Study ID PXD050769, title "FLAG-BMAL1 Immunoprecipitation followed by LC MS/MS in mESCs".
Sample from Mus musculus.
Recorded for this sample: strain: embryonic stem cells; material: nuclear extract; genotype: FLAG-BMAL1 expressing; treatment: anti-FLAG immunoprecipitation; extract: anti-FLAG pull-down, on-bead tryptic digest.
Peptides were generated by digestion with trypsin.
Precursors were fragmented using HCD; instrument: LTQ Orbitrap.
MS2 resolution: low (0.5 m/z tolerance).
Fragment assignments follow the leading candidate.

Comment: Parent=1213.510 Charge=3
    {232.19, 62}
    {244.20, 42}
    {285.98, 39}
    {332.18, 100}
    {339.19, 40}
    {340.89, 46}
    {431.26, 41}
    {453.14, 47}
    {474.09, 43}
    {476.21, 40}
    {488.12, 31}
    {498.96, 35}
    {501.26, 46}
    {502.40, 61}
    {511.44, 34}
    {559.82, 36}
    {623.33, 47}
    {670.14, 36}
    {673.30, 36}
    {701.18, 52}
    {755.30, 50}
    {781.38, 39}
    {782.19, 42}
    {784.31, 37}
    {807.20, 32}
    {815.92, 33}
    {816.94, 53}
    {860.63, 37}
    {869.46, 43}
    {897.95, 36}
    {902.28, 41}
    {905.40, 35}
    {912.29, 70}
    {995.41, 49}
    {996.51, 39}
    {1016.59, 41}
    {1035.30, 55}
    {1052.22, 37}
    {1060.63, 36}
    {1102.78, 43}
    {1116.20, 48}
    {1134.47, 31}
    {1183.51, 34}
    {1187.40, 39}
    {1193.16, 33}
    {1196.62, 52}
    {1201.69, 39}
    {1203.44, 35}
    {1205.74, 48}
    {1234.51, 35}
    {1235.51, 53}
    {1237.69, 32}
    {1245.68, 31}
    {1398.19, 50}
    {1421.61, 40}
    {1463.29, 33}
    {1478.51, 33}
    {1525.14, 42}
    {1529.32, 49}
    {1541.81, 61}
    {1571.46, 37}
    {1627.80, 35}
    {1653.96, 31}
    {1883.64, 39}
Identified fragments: no assignments
Putative IDs: unassigned
Neutral mass: 3637.508 Da